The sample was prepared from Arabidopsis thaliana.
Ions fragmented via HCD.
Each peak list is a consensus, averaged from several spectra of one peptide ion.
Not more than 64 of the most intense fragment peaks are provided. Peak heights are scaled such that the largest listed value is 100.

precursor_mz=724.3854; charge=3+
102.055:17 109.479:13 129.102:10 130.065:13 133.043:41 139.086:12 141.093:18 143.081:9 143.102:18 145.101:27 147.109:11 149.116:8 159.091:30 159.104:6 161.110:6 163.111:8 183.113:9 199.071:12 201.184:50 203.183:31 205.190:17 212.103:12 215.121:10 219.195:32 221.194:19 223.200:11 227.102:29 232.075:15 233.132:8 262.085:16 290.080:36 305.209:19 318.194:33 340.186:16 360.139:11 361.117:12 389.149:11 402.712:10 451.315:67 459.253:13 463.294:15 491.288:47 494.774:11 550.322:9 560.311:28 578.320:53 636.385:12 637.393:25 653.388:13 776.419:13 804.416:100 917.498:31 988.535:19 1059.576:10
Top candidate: (+304.21)-WSPELAAAC(+57.02)EVW(+15.99)K(+304.21) [0.99]
Modified residues: an iTRAQ 8-plex tag on the N-terminus, carbamidomethylation on C9, oxidation on W12 and an iTRAQ 8-plex tag on K13
Source protein: Ribulose bisphosphate carboxylase large chain (rbcL, O03042)
Position in protein: 451-463
Fragment ions:
102.055 17 Imm-E
109.479 13 ?
129.102 10 ?
130.065 13 ?
133.043 41 Imm-C(cam)
139.086 12 ?
141.093 18 ?
143.081 9 ?
143.102 18 ?
145.101 27 ?
147.109 11 ?
149.116 8 ?
159.091 30 Imm-W
159.104 6 ?
161.110 6 ?
163.111 8 ?
183.113 9 ?
199.071 12 ?
201.184 50 ?
203.183 31 ?
205.190 17 ?
212.103 12 ?
215.121 10 ?
219.195 32 ?
221.194 19 ?
223.200 11 ?
227.102 29 ?
232.075 15 ?
233.132 8 ?
262.085 16 ?
290.080 36 ?
305.209 19 tag ion
318.194 33 ?
340.186 16 int(PEL)
360.139 11 ?
361.117 12 int(AC(+57.02)E)
389.149 11 int(C(+57.02)EV)
402.712 10 ?
451.315 67 y1
459.253 13 ?
463.294 15 a1
491.288 47 b1
494.774 11 ?
550.322 9 a2
560.311 28 b2-H2O
578.320 53 b2
636.385 12 ?
637.393 25 ?
653.388 13 y2
776.419 13 a4
804.416 100 b4
917.498 31 b5
988.535 19 b6
1059.576 10 b7